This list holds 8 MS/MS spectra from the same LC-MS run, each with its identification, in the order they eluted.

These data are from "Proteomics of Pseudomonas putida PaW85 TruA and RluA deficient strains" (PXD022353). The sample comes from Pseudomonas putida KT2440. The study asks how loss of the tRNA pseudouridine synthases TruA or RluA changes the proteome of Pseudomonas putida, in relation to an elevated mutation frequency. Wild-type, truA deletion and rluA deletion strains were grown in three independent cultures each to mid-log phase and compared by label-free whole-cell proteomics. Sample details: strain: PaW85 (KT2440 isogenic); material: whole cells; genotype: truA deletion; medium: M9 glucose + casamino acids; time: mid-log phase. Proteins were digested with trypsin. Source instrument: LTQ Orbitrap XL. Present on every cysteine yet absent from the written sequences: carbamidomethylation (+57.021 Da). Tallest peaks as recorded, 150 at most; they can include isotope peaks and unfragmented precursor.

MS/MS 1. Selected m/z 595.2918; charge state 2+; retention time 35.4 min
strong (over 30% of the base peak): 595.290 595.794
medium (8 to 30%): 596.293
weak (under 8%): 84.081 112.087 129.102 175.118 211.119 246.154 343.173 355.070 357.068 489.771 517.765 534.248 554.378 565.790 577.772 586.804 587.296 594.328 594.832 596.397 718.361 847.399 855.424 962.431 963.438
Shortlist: {"ARDEALAQCR": "99%"}
Monoisotopic mass: 1188.5670 Da
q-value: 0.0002
Observed mass: 1188.569 Da
Peak annotations: immonium R-NH3 at 112.087, y1 at 175.118, b2-NH3 at 211.119, b3 at 343.173, y4 at 534.248, precursor^2 at 595.290, precursor^2 isotope at 595.794, precursor^2 2nd isotope at 596.293, y6 at 718.361, y7 at 847.399, b8 at 855.424, y8 at 962.431, y8 isotope at 963.438

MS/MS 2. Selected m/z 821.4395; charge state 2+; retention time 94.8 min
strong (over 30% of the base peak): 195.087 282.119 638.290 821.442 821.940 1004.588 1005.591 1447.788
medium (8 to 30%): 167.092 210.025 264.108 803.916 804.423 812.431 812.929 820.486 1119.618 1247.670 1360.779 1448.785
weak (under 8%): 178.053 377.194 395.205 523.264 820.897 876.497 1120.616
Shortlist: {"GHSLQDPYLNTLRK": "90%"}
Monoisotopic mass: 1640.8635 Da
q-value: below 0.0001
Observed mass: 1640.864 Da
Peak annotations: a2 at 167.092, b2 at 195.087, b3-H2O at 264.108, b3 at 282.119, b4-H2O at 377.194, b4 at 395.205, b5 at 523.264, b6 at 638.290, precursor-H2O^2 at 812.431, precursor-H2O^2 isotope at 812.929, precursor^2 at 821.442, precursor^2 isotope at 821.940, y8 at 1004.588, y8 isotope at 1005.591, y9 at 1119.618, y9 isotope at 1120.616, y10 at 1247.670, y12 at 1447.788, y12 isotope at 1448.785

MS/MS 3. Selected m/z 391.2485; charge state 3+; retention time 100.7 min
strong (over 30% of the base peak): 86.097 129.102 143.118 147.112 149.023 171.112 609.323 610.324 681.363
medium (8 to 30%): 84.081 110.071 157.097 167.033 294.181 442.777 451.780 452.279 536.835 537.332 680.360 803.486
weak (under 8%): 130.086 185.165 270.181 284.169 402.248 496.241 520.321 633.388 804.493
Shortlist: {"VGLVGLHIVHK": "99%"}
Monoisotopic mass: 1170.7237 Da
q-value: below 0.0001
Observed mass: 1170.724 Da
Peak annotations: immonium K-NH3 at 84.081, immonium L/I at 86.097, immonium H at 110.071, a2 at 129.102, y1-NH3 at 130.086, y1 at 147.112, b2 at 157.097, b3 at 270.181, y2 at 284.169, y7^2 at 402.248, y8^2 at 451.780, y8^2 isotope at 452.279, y10^2 at 536.835, y10^2 isotope at 537.332, y5 at 633.388, y7 at 803.486, y7 isotope at 804.493

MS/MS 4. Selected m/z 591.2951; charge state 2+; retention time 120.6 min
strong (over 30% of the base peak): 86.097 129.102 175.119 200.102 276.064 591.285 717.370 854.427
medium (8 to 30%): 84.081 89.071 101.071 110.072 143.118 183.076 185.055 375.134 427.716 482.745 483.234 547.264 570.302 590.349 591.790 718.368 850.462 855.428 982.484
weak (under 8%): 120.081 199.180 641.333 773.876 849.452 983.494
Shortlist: {"AQQHFFTFR": "99%"}
Monoisotopic mass: 1180.5778 Da
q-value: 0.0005
Observed mass: 1180.576 Da
Peak annotations: immonium Q at 101.071, immonium H at 110.072, immonium F at 120.081, y1 at 175.119, b2-NH3 at 183.076, b2 at 200.102, y6^2 at 427.716, y7-H2O^2 at 482.745, y7-NH3^2 at 483.234, y8-NH3^2 at 547.264, y4 at 570.302, y5 at 717.370, y5 isotope at 718.368, y6 at 854.427, y6 isotope at 855.428, y7 at 982.484, y7 isotope at 983.494

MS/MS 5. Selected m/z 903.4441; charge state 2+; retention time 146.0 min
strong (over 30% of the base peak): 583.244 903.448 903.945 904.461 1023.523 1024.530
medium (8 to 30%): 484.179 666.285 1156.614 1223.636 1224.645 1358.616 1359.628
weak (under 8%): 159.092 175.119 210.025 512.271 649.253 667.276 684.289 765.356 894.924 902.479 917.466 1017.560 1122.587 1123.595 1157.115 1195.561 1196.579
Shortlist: {"(-17.03)-QGSGGNVTVPFKEEAFR": "90%"}
Monoisotopic mass: 1804.8744 Da
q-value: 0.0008
Observed mass: 1804.874 Da
Peak annotations: y1 at 175.119, b6 at 484.179, y8^2 at 512.271, b7 at 583.244, b8-H2O at 666.285, b8-NH3 at 667.276, b8 at 684.289, b9-H2O at 765.356, precursor-NH3^2 at 894.924, y8 at 1023.523, y8 isotope at 1024.530, y9 at 1122.587, y9 isotope at 1123.595, y10 at 1223.636, y10 isotope at 1224.645

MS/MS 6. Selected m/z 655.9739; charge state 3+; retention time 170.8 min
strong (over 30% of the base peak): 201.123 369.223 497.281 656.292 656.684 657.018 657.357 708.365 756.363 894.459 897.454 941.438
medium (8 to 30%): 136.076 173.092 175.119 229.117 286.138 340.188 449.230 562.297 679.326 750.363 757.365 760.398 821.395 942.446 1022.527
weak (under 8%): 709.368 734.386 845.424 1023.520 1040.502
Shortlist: {"DLGMGAFYAVGQGSDQPPR": "90%"}
Monoisotopic mass: 1964.9051 Da
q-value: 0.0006
Observed mass: 1964.900 Da
Peak annotations: immonium Y at 136.076, y1 at 175.119, a2 at 201.123, b2 at 229.117, b3 at 286.138, y3 at 369.223, y4 at 497.281, y7 at 756.363, y7 isotope at 757.365, y9 at 941.438, y9 isotope at 942.446, y10 at 1040.502

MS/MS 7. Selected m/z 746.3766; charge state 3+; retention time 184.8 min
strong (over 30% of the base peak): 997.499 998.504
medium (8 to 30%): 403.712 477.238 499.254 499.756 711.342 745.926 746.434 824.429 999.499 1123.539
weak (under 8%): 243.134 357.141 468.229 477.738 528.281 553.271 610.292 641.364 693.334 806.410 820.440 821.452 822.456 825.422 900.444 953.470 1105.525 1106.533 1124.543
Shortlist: {"GHSQSLTLESTVPGSDLSFFK": "90%"}
Monoisotopic mass: 2236.1012 Da
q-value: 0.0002
Observed mass: 2236.108 Da
Peak annotations: internal-LE at 243.134, internal-PGSD at 357.141, b8-H2O^2 at 403.712, b9-H2O^2 at 468.229, b9^2 at 477.238, b9^2 isotope at 477.738, y9^2 at 499.254, y9^2 isotope at 499.756, y4 at 528.281, b6 at 610.292, y5 at 641.364, b7-H2O at 693.334, b7 at 711.342, b8-H2O at 806.410, b8 at 824.429, y7-H2O at 825.422, y8 at 900.444, b9 at 953.470, y9 at 997.499, y9 isotope at 998.504, b11-H2O at 1123.539, b11-H2O isotope at 1124.543

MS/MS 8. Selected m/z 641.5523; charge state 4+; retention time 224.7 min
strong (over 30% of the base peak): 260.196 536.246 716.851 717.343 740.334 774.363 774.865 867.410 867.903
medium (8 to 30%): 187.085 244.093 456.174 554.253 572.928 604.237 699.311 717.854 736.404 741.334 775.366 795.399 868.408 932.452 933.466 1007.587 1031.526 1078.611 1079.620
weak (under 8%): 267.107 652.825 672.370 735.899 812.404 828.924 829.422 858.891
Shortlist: {"QTGADMLLWDGACIVHEEFKSR": "90%"}
Monoisotopic mass: 2562.1995 Da
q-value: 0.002
Observed mass: 2562.180 Da
Peak annotations: internal-GAD at 244.093, internal-HE at 267.107, b5-NH3 at 456.174, b6 at 604.237, y10^2 at 652.825, b7-H2O at 699.311, y12^2 at 716.851, y13^2 at 774.363, y13^2 isotope at 774.865, y13^2 2nd isotope at 775.366, y6 at 795.399, b8-H2O at 812.404, y14-NH3^2 at 858.891, y14^2 at 867.410, y7 at 932.452, y8 at 1031.526